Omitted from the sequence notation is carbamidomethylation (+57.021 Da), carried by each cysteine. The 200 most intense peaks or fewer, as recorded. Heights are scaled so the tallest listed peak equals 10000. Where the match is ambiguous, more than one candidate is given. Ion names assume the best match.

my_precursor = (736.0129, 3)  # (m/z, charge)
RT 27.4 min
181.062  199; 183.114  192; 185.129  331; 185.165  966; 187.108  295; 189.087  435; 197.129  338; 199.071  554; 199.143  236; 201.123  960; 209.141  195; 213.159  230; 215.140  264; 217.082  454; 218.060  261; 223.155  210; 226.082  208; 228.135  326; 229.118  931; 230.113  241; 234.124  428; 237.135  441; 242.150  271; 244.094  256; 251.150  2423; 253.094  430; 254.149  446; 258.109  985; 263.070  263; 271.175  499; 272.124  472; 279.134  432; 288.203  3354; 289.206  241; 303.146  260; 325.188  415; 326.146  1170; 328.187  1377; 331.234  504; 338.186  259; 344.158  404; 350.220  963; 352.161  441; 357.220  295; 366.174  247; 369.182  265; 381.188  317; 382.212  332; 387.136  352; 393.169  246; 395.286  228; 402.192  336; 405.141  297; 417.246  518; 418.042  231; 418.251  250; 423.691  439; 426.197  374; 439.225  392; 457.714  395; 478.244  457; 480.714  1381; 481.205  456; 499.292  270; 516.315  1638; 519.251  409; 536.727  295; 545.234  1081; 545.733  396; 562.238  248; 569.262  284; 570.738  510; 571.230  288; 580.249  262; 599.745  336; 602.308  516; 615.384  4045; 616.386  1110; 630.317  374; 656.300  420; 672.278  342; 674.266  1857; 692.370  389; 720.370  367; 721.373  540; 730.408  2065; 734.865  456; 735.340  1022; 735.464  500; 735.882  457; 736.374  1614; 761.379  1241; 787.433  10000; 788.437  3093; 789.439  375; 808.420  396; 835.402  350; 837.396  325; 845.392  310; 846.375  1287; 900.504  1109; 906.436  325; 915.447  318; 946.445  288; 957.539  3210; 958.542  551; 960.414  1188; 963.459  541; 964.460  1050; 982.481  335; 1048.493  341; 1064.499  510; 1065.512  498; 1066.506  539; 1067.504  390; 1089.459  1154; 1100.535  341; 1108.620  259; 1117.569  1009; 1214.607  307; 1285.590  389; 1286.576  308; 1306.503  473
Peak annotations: 288.203 y2+, 417.246 y3+, 516.315 y4+, 615.384 y5+, 730.408 y6+, 787.433 y7+, 957.539 y9+, 1117.569 y10+, 251.150 b2+, 350.220 b3+, 602.308 b5+, 366.174 b6++, 846.375 b7+, 423.691 b7++, 960.414 b8+, 480.714 b8++, 1089.459 b9+, 545.234 b9++, 1306.503 b11+, 271.175 y2-NH3+, 499.292 y4-NH3+, 1100.535 y10-NH3+, 223.155 a2+, 199.143 int. VV, 201.123 int. VE-CO, 209.141 int. HV-CO, 218.060 int. CG, 226.082 int. NE-H2O, 228.135 int. GIG, 229.118 int. VE, 237.135 int. HV, 244.094 int. NE, 253.094 int. HD, 272.124 int. GDV, 328.187 int. VVE, 352.161 int. VHD, 481.205 int. VHDE, 289.206 y2+ M+1, 418.251 y3+ M+1, 545.733 b9++ M+1, 616.386 y5+ M+1, 788.437 y7+ M+1, 789.439 y7+ M+2, 958.542 y9+ M+1
Ranked matches:
* LHVHDEN(deam)NECGIGDVVEIR (0.85)
* LHVHDENN(deam)ECGIGDVVEIR (0.10)
Positional isomers that this scan does not fully resolve.
Modifications: deamidation on N7 | Error: +2.2 ppm | Matched intensity: 59% | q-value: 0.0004 | Observed mass: 2205.017 Da

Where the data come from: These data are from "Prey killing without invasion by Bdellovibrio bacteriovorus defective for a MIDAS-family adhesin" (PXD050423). Proteomics of empty E. coli prey bdelloplasts left after predation by a Bdellovibrio bacteriovorus mutant lacking the MIDAS adhesin gene bd0875. The aim was to show that predator proteins secreted during failed invasion remain in the dead prey. A single enriched sample was analysed. Sample conditions: organism: Escherichia coli prey with Bdellovibrio bacteriovorus predator; strain: B. bacteriovorus HD100 Δbd0875 on E. coli S17-1; material: empty bdelloplasts enriched by Percoll gradient; genotype: predator deletion of bd0875 (MIDAS adhesin). The protease here was trypsin. Precursors were fragmented using HCD; instrument: Q Exactive.